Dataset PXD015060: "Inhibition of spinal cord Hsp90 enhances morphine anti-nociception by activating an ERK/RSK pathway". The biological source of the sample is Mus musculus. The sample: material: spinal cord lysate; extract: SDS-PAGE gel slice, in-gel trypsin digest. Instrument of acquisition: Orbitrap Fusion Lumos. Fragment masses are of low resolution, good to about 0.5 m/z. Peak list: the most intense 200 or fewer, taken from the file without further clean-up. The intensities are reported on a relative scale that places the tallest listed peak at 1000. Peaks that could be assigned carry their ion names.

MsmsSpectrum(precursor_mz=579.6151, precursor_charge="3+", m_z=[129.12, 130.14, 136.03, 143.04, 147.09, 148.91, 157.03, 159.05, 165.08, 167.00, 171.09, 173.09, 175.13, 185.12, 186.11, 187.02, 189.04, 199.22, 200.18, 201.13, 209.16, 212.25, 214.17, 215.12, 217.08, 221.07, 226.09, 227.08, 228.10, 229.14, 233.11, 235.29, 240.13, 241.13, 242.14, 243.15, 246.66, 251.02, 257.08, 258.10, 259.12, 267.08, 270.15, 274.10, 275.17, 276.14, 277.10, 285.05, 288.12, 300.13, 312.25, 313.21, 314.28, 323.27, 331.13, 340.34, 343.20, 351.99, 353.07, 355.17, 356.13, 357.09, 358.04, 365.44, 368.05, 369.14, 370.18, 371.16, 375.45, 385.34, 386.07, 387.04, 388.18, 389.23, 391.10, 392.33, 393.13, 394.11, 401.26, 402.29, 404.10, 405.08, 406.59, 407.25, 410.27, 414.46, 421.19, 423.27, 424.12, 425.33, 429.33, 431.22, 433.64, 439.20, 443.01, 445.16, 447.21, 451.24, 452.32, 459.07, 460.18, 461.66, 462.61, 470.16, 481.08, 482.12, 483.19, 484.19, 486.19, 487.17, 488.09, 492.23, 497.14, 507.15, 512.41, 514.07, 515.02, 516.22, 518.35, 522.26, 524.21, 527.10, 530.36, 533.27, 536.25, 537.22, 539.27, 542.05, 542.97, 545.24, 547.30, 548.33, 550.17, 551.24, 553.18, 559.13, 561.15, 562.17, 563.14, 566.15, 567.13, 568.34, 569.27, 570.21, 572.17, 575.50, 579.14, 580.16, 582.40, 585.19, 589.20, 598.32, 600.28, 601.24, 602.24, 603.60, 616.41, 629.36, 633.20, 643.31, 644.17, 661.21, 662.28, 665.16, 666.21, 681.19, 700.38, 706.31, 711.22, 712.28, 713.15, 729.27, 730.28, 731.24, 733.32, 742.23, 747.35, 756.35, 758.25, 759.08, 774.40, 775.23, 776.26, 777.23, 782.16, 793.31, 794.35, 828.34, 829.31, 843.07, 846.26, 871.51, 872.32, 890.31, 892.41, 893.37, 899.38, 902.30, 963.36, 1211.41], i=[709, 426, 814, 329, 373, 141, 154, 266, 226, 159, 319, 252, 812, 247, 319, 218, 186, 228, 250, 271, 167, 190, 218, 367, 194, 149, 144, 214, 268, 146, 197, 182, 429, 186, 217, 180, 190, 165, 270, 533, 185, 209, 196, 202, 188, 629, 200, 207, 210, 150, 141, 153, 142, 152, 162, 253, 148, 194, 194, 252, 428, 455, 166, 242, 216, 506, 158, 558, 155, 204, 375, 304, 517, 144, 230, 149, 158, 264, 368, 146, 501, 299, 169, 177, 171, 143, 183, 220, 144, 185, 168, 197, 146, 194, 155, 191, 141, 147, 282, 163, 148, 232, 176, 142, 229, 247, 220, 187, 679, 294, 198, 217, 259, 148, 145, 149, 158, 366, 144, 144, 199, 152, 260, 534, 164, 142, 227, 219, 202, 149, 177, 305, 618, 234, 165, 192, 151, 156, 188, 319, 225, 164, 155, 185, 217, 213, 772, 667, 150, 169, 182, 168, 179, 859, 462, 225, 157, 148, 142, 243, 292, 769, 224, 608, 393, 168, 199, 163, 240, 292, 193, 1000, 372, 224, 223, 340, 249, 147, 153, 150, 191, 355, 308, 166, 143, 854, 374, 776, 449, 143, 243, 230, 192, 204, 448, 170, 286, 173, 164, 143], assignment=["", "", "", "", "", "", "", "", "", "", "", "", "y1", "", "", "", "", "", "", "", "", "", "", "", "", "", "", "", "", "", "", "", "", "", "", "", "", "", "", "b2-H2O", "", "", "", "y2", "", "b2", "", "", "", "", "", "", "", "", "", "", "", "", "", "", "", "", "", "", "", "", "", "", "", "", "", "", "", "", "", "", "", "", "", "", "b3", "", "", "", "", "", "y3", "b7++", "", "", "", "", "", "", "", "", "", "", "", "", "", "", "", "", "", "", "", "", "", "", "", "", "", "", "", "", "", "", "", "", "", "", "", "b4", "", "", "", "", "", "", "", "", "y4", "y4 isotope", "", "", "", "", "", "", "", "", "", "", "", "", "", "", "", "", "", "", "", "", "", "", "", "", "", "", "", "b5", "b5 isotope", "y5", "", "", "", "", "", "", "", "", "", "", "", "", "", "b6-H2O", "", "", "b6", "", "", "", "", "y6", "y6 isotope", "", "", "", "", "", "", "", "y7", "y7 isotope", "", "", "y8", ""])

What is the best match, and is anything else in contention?
FQQEQLAVQDEM(ox)VR, near certain